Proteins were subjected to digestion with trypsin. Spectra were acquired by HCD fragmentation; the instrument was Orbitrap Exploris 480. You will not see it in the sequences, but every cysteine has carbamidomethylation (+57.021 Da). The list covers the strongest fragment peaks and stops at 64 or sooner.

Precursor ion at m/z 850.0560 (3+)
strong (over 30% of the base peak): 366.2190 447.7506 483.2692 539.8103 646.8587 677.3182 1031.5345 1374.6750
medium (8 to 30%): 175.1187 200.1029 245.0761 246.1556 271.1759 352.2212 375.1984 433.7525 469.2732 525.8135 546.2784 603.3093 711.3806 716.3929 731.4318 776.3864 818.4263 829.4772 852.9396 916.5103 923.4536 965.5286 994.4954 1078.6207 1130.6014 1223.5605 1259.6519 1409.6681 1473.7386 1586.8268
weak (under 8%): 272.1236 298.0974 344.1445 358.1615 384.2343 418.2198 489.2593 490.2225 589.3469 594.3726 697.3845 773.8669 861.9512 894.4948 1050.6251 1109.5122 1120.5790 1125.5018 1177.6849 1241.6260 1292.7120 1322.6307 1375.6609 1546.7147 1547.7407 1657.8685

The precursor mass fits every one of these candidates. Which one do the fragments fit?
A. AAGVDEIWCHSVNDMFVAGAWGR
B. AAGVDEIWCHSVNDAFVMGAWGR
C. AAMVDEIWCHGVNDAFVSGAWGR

Best fit: B
b and y ions that find a matching peak: 14 for A, 16 for B and 4 for C.

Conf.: 99%
Peak assignments: 175.1187 y1, 418.2198 y3, 489.2593 y4, 546.2784 y5, 677.3182 y6, 776.3864 y7, 923.4536 y8, 994.4954 y9, 1109.5122 y10, 1223.5605 y11, 1322.6307 y12, 1409.6681 y13, 1546.7147 y14, 773.8669 y14++, 1125.5018 y19++, 200.1029 b3, 272.1236 int. GVD, 344.1445 int. VDE, 358.1615 int. DEI